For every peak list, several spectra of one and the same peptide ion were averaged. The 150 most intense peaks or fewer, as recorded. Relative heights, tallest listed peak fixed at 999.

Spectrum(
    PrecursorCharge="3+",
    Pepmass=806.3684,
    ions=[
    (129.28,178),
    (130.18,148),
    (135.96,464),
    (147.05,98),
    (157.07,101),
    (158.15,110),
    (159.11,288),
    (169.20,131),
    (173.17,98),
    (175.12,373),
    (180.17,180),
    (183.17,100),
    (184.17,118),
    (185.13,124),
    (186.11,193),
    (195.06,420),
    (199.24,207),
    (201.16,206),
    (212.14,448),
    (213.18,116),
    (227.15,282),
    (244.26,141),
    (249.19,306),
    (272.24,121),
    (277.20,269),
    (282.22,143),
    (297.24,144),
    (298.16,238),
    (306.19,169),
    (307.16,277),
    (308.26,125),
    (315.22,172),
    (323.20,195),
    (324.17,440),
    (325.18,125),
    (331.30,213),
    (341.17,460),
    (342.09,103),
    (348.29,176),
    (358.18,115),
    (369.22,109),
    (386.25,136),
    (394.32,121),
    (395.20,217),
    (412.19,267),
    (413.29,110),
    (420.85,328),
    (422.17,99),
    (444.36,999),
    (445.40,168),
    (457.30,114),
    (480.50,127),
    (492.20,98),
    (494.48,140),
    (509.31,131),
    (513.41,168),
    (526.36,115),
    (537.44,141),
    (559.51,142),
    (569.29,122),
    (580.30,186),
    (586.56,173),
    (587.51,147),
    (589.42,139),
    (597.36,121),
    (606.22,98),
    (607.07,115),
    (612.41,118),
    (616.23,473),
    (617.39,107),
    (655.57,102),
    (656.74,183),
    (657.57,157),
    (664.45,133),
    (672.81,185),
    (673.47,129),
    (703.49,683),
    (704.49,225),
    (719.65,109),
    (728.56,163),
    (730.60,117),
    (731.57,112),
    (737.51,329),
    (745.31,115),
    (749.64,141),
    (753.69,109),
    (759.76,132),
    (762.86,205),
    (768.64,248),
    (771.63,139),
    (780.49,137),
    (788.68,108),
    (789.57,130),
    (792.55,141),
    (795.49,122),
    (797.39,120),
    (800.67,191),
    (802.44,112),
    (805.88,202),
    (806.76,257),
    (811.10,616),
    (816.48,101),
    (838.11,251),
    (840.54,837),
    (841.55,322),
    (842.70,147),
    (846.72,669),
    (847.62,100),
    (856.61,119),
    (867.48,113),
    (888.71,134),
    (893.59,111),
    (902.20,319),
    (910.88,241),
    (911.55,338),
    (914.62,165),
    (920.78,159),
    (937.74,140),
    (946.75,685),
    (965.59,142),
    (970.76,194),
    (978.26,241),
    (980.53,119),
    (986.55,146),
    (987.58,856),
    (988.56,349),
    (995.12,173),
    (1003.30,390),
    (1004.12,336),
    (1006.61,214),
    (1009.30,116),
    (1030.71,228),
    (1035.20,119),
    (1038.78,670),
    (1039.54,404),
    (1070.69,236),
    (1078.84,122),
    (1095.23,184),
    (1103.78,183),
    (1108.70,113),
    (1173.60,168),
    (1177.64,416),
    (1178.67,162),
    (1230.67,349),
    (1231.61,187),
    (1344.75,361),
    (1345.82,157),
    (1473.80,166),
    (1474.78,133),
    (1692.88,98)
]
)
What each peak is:
175.12  y1 +R
331.30  y3 +GV
444.36  y4 +L
559.51  y5 +D
703.49  y7 +SG
840.54  y8 +H
420.85  y8(2+)
987.58  y9 +F
494.48  y9(2+)
1173.60  y10 +W
1230.67  y11 +G
1344.75  y12 +N
672.81  y12(2+)
1473.80  y13 +E
737.51  y13(2+)
811.10  y14(2+) +F
846.72  y15(2+) +A
946.75  y17(2+) +AE
1003.30  y18(2+) +N
1038.78  y19(2+) +A
1103.78  y20(2+) +E
212.14  b2 +NP
341.17  b3 +E
412.19  b4 +A
526.36  b5 +N
597.36  b6 +A
797.39  b8 +EA
789.57  b14(2+)
158.15  y1-NH3
323.20  b3-H2O
324.17  b3-NH3
395.20  b4-NH3
509.31  b5-NH3
580.30  b6-NH3
184.17  a2
569.29  a6
616.23  y11(2+) or y6
159.11  immonium W
445.40  y4 isotope
704.49  y7 isotope
841.55  y8 isotope
988.56  y9 isotope
1231.61  y11 isotope
1345.82  y12 isotope
1474.78  y13 isotope
Best match: NPEANAEAFENGWFHSGDLGVR [almost certain, 99%]
Modified residues: none
Calculated monoisotopic mass: 2416.0832 Da
Cleavages seen: 18 of 21
Order not shown by the fragments: N1-P2, S16-G17, G20-V21

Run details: Derived from Zea mays. MS/MS fragmentation: HCD. Expect fragment mass errors of up to 0.5 m/z.